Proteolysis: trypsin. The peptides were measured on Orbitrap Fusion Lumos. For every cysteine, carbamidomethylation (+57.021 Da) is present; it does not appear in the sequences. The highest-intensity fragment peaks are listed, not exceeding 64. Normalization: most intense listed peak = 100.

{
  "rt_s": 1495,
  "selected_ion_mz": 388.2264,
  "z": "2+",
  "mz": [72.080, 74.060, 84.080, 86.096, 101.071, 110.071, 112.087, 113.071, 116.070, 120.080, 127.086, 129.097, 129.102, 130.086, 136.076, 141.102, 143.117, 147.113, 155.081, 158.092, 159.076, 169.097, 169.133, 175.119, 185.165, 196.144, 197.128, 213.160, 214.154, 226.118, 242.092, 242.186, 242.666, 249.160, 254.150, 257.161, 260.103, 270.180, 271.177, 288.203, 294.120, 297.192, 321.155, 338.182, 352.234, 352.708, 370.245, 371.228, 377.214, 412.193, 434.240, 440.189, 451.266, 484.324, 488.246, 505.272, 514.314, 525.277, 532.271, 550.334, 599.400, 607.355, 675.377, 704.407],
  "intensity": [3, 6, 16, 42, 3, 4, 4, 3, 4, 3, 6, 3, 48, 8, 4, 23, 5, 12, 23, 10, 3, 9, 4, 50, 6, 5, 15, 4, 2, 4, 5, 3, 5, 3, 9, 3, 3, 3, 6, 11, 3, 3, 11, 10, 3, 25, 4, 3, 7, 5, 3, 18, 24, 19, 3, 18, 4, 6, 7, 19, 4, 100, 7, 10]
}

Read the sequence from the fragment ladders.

The precursor at m/z 388.2264, charge 2+, has a neutral mass of 774.438 Da.

With water plus a proton (19.018) as the starting point, the y ladder from the C-terminus reads:
y1 175.119: +156.101 = R
y2 338.182: +163.063 = Y
y3 451.266: +113.084 = L/I
y4 550.334: +99.068 = V
y5 607.355: +57.021 = G
y6 704.407: +97.052 = P
Interval from the last y ion to the full peptide (MH+): 71.04 = A

b ladder, read from the N-terminal end, beginning with a proton (1.007):
b2 169.097: +168.090 = a gap that could be A + P
b3 226.118: +57.021 = G

So the match is APGVIYR, and its mass works out to 774.439 Da. Caveat: nothing in these steps tells L from I.

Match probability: 99%
Peaks accounted for: 607.355 = y5, 175.119 = y1, 86.096 = Imm-L/I, 352.708 = y6^2, 451.266 = y3, 141.102 = a2, 155.081 = int PG, 550.334 = y4, 321.155 = y2-NH3, 704.407 = y6, 158.092 = y1-NH3, 338.182 = y2, 254.150 = int PGV, 169.097 = b2, 127.086 = int PG-CO, 185.165 = int VI-CO, 226.118 = b3, 136.076 = Imm-Y, 112.087 = Imm-R-NH3, 213.160 = int VI, 270.180 = int GVI, 72.080 = Imm-V, 434.240 = y3-NH3